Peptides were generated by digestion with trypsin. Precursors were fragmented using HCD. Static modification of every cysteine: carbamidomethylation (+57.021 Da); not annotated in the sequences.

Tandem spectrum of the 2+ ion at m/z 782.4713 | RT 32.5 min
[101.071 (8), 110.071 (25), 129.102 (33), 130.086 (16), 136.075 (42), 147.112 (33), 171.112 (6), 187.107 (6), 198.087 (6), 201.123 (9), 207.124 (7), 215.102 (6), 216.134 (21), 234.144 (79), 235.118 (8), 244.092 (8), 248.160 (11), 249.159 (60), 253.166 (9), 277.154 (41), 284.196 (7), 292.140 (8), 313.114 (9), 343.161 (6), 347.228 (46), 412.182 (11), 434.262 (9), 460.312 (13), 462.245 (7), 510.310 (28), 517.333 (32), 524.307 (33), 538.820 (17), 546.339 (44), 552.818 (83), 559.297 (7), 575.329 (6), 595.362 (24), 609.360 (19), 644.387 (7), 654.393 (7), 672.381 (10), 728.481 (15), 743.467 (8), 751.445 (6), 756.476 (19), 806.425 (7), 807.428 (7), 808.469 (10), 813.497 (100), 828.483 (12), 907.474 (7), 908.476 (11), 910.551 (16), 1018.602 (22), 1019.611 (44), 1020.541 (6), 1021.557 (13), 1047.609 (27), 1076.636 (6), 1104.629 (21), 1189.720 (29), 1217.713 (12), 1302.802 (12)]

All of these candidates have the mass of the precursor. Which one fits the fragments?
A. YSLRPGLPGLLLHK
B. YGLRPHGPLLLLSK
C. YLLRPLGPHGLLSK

Chosen: C (YLLRPLGPHGLLSK).

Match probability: 99%
Annotation:
- 147.112: y1 +K
- 234.144: y2 +S
- 347.228: y3 +L
- 460.312: y4 +L
- 517.333: y5 +G
- 654.393: y6 +H
- 751.445: y7 +P
- 808.469: y8 +G
- 1018.602: y10 +PL
- 277.154: b2 +YL
- 546.339: b4 +LR
- 756.476: b6 +PL
- 813.497: b7 +G
- 910.551: b8 +P
- 1047.609: b9 +H
- 524.307: b9(2+)
- 1104.629: b10 +G
- 552.818: b10(2+)
- 1217.713: b11 +L
- 609.360: b11(2+)
- 129.102: y1-H2O
- 130.086: y1-NH3
- 216.134: y2-H2O
- 249.159: a2
- 728.481: a6
- 1019.611: a9
- 1076.636: a10
- 1189.720: a11
- 171.112: int. LG
- 201.123: int. LS
- 207.124: int. PH-CO
- 235.118: int. PH
- 284.196: int. GLL
- 292.140: int. GPH
- 559.297: int. PLGPHG
- 110.071: immonium H
- 136.075: immonium Y